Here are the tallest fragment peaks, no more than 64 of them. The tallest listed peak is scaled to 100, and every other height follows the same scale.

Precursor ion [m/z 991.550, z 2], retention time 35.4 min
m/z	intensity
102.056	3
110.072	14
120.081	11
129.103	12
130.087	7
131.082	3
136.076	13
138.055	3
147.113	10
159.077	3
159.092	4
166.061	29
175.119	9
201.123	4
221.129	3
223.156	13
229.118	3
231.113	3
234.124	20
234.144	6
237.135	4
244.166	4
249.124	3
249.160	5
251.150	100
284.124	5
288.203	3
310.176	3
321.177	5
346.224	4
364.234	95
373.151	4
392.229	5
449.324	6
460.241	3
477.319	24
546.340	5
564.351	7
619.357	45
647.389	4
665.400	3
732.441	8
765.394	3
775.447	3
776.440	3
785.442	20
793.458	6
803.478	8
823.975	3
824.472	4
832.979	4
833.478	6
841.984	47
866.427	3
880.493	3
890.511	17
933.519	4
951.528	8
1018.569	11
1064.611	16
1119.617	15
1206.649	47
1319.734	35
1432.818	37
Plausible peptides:
1) [+42.0106]-EKIHLISTQSAIPYALR | good
PTMs: acetylation on the N-terminus; Formula: C90H148N24O26; Species: Homo sapiens; Neutral mass: 1981.085 Da; Residues whose order the peaks leave open: E1-K2, P13-A15
Peaks accounted for:
- 102.056: immonium E
- 110.072: immonium H
- 131.082: SA-CO internal
- 136.076: immonium Y
- 159.077: SA internal
- 175.119: y1
- 201.123: IS internal
- 223.156: IH-CO internal
- 251.150: IH internal
- 288.203: y2
- 364.234: IHL internal
- 477.319: IHLI internal
- 619.357: y5
- 732.441: y6
- 776.440: y14-H2O²⁺
- 785.442: y14²⁺
- 803.478: y7
- 832.979: y15-H2O²⁺
- 833.478: y15-NH3²⁺
- 841.984: y15²⁺
- 890.511: y8
- 1018.569: y9
- 1119.617: y10
- 1206.649: y11
- 1319.734: y12
- 1432.818: y13

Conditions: Source organism: Homo sapiens. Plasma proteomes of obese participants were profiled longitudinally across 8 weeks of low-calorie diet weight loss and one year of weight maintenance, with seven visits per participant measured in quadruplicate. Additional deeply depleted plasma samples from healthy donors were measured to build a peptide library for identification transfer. Experimental condition: material: blood plasma; clinical group: obesity; extract: undepleted plasma digest. The spectra were recorded with HCD fragmentation.